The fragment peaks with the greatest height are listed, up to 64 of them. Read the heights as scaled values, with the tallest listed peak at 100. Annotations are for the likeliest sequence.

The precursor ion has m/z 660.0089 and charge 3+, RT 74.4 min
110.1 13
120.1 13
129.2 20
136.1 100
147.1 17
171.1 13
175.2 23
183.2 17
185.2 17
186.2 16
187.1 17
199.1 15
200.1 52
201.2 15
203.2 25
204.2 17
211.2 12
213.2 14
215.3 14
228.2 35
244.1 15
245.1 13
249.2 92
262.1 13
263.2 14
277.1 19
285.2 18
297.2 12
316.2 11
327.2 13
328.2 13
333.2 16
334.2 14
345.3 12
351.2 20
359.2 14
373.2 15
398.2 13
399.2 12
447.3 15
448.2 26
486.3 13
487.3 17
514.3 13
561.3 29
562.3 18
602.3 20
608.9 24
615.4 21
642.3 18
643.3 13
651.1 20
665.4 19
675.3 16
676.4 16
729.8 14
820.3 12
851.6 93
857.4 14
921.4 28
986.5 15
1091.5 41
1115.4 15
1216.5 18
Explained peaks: 136.1 (imm. Y) | 851.6 (y15++) | 249.2 (a2+) | 561.3 (b10++) | 608.9 (y10++) | 175.2 (y1+) | 615.4 (y5+) | 665.4 (y11++) | 277.1 (b2+) | 1216.5 (y10+) | 487.3 (y4+) | 986.5 (y8+) | 244.1 (y4++) | 373.2 (b4-H2O+) | 1115.4 (y9+) | 729.8 (y12++) | 857.4 (y7+) | 359.2 (y3+)
Hits: {"YLGGEELTEEEIKQALR": "99%"}
PTMs: none
Mass error: -0.3 ppm
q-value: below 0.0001

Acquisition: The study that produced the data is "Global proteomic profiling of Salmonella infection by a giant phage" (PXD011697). The sample was prepared from Salmonella phage SPN3US. Digested with trypsin. Instrument of acquisition: Orbitrap Fusion Lumos. Fragment tolerance: 0.5 m/z.